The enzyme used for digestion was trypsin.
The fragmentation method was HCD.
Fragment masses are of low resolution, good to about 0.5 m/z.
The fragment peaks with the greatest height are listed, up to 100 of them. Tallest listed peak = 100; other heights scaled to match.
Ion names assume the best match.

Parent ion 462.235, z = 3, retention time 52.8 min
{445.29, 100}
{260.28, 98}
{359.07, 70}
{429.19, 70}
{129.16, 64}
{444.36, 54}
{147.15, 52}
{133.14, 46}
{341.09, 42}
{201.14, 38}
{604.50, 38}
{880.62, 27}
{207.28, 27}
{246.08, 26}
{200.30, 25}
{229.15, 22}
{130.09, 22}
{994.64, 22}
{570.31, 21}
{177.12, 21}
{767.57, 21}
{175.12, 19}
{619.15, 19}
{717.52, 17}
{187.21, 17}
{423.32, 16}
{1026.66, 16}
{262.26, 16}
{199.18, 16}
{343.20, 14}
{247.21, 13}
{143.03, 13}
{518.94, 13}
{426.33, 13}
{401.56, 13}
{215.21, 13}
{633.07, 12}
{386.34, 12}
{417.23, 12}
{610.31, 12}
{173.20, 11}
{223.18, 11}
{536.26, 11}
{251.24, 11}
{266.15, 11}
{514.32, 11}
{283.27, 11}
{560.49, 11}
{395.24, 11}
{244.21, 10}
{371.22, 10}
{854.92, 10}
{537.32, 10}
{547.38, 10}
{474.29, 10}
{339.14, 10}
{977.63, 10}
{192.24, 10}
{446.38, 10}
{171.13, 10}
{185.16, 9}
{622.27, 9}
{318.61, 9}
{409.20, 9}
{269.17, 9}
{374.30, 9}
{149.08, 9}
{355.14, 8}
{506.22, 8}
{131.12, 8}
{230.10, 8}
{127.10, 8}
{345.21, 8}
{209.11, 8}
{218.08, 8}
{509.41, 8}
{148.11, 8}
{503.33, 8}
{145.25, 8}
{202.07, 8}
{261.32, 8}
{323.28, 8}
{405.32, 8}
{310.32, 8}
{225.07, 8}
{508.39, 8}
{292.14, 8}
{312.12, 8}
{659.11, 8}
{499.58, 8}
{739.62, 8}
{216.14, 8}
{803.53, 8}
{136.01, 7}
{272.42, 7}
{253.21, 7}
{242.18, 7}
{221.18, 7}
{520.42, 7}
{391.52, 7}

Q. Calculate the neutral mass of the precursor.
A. That works out to 1383.683 Da: (m/z − 1.00728) × 3.

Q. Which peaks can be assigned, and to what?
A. 260.28 y2, 359.07 y7(2+) or b3, 129.16 y1-H2O, 147.15 y1, 604.50 y6, 246.08 b2, 229.15 b2-NH3, 570.31 y11(2+), 717.52 y7, 1026.66 y10, 218.08 a2, 503.33 y5, 242.18 y2-H2O, 391.52 b7(2+)

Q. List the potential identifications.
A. MNIGDHITAGDIK
Probability: 0.99

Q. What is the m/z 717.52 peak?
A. m/z 717.52 is y7: the last 7 residues (ITAGDIK), charge 1+.

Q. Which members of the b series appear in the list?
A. b2 and b7.